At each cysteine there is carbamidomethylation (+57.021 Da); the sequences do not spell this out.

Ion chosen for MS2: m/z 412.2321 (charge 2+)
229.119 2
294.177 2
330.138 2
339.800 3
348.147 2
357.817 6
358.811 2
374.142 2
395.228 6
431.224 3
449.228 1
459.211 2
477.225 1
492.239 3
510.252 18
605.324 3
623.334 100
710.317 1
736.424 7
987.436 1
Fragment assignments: {"y2": 294.177, "y3": 395.228, "y4": 510.252, "y5": 623.334, "y6": 736.424, "y4-18": 492.239, "y5-18": 605.324}
Best candidate: SLIDTFK
P(correct): 0.99
Molecular formula: C38H62N8O12
Monoisotopic mass: 822.4487 Da
Intensity explained: 84%
Backbone bonds with an ion: 5 of 6
Source protein: NADP-dependent mannitol dehydrogenase (PDIGIT_LOCUS14299, A0A9W4UQH3)
Location: 156-162

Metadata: The sample under study is from Periconia digitata. The sample: strain: Y3 (CNCM I-4278); material: mycelium. The proteins were cleaved with trypsin. Which instrument? timsTOF Pro.